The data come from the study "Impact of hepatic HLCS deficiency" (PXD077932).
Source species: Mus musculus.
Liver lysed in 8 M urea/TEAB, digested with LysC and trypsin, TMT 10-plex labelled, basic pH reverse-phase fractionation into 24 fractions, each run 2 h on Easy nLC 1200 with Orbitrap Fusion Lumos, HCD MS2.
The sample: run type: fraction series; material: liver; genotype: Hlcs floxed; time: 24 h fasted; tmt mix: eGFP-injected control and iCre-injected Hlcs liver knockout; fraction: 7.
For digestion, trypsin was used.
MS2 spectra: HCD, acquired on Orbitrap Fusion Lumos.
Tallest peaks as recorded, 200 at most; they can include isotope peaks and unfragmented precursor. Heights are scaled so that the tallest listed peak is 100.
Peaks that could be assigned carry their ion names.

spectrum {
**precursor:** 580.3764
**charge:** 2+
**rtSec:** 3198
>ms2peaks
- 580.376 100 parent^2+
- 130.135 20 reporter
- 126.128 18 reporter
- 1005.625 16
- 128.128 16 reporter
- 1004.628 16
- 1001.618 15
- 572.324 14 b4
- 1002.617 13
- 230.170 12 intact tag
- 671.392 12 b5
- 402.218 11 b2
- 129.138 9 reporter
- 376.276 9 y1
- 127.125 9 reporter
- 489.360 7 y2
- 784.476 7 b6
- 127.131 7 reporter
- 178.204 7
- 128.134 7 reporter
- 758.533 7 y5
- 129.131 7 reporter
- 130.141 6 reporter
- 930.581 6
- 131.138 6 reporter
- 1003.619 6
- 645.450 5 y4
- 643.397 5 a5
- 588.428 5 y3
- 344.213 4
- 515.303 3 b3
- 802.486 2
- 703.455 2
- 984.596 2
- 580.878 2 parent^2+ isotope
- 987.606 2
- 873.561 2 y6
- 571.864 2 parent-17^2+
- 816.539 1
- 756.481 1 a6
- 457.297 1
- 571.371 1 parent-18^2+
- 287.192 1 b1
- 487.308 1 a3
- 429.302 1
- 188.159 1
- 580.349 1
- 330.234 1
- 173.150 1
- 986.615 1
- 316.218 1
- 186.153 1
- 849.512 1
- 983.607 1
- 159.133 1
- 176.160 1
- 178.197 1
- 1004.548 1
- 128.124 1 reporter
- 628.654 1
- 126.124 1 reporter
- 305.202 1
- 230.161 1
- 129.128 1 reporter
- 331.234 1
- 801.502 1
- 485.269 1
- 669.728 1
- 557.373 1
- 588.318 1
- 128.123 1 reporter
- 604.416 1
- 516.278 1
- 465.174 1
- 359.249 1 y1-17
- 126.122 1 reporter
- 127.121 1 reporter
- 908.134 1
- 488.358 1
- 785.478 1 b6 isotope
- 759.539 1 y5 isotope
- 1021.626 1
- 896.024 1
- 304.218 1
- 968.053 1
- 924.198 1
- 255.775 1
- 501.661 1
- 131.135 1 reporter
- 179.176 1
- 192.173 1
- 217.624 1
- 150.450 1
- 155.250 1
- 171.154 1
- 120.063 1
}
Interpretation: [TMT6plex]-GDLGVLK[TMT6plex]
Confidence: very strong
Also possible: none
Theoretical neutral mass: 1158.7378 Da | Explained intensity: 74%